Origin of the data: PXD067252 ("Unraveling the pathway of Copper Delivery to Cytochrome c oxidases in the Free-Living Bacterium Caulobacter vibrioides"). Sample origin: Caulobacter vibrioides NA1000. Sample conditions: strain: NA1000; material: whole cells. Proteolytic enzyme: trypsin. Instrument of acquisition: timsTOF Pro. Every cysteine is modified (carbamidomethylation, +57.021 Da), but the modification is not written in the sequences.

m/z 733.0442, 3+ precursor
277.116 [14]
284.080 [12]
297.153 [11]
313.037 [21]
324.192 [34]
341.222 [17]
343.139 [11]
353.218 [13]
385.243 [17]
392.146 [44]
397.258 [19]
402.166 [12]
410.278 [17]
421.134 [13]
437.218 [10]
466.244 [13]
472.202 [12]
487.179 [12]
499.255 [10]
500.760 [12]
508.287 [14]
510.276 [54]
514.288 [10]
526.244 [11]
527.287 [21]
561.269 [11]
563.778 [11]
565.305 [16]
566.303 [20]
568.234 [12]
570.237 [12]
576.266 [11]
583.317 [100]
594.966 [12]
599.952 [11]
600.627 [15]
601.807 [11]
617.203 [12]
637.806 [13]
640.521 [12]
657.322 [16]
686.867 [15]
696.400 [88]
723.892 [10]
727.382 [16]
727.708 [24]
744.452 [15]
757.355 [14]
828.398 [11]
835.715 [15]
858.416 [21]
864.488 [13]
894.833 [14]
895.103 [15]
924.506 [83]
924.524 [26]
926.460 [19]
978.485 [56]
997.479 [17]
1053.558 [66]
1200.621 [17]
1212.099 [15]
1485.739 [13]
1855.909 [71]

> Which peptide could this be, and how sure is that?
QLVGQGEDVAFEDILADIHK (prob. 99%)

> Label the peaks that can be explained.
int. FE at 277.116, b3-NH3 at 324.192, b3 at 341.222, int. FED at 392.146, y3 at 397.258, b5-H2O at 508.287, y9++ at 527.287, b6-H2O at 565.305, b6-NH3 at 566.303, b6 at 583.317, y6 at 696.400, precursor-NH3+++ at 727.382, y8 at 924.506, b9 at 926.460, y18++ at 978.485, b10 at 997.479, y9 at 1053.558, y10 at 1200.621, y13 at 1485.739

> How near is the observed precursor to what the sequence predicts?
From the calculated m/z, 733.0427, an error of +2.0 ppm follows.

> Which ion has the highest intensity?
m/z 583.317, ion b6, the first 6 residues (QLVGQG), charge 1+.

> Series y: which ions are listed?
y3, y6, y8, y9, y10, y13 and y18.

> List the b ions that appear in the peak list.
b3, b6, b9 and b10.